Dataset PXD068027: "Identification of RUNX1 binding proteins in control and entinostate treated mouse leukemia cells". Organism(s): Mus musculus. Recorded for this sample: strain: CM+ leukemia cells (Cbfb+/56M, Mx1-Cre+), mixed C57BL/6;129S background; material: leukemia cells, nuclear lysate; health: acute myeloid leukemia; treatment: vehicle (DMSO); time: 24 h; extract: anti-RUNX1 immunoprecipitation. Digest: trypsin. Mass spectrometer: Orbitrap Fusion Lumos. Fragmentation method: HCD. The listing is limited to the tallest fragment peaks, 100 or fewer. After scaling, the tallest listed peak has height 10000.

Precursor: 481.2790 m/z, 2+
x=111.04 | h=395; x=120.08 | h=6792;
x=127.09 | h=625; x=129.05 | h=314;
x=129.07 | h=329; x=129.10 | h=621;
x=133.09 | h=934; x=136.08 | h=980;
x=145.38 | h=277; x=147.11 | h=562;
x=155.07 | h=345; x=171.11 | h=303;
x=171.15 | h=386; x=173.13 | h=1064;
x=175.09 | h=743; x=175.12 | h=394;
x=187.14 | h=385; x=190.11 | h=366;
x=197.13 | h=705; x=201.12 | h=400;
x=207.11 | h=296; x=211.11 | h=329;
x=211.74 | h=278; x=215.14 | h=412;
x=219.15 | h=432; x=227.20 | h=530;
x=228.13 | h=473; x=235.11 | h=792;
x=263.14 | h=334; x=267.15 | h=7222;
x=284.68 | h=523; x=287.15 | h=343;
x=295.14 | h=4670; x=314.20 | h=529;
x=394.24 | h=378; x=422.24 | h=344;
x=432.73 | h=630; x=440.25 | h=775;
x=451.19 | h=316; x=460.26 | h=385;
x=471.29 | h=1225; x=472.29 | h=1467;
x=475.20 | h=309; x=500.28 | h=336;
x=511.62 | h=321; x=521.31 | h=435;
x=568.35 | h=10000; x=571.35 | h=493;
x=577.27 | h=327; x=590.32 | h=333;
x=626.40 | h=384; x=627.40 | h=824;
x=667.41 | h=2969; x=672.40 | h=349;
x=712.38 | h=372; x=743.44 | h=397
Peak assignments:
147.11 y1
471.29 y4
568.35 y5
284.68 y5^2
667.41 y6
295.14 b2
129.10 y1-H2O
267.15 a2
197.13 VP internal
228.13 NI internal
422.24 PPNI internal
120.08 imm F
Peptide: FFVPPNIK - fairly confident, 90%
Modified residues: none
Chemical formula: C49H72N10O10
Share of listed intensity explained: 63%
Bond coverage: 4 of 7
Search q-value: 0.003
Protein match: E3 ubiquitin-protein ligase RNF130 (Rnf130, Q8VEM1)
Position in protein: 95-102
Precursor neutral mass: 960.543 Da
Residues whose order the peaks leave open: P5-I7